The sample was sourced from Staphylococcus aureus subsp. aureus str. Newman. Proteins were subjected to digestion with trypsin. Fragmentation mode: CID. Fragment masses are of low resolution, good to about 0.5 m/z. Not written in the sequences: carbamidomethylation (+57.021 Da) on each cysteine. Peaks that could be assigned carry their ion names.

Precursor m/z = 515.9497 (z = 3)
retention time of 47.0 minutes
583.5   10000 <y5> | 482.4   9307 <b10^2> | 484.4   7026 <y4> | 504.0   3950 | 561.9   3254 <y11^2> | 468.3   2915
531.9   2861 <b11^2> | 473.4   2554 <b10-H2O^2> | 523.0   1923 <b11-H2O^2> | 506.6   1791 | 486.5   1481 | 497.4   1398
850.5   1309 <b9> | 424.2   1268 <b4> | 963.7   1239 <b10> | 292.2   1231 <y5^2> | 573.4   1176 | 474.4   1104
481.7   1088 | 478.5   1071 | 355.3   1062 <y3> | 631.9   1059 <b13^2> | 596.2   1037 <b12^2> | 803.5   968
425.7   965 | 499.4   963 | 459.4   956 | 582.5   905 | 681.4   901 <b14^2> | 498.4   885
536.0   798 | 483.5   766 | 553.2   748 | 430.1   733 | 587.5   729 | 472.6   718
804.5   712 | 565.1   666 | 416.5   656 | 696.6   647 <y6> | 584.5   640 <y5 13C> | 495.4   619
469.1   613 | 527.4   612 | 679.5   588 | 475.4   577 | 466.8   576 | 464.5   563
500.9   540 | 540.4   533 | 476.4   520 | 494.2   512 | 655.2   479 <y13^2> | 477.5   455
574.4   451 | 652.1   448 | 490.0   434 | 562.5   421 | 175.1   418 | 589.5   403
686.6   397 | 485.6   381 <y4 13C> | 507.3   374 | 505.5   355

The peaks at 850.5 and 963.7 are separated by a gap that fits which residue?
The observed gap, 113.2, agrees with the residue mass of leucine or isoleucine (L/I), 113.1.

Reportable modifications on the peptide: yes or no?
Yes, the peptide bears a heavy SILAC label on K2 and a heavy SILAC label on R15.

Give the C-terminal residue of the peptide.
Arginine, symbol R.

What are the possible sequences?
TK(+8)GEPGTGNIVEAVR(+10)
Estimated probability: 99%

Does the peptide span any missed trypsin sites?
Zero.

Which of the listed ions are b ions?
b4, b9, b10, b11, b12, b13 and b14.

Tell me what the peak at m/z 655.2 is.
For m/z 655.2, the assignment is y13^2: the last 13 residues (GEPGTGNIVEAVR), charge 2+.

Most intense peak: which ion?
Identity of m/z 583.5: y5 - the last 5 residues (VEAVR), charge 1+.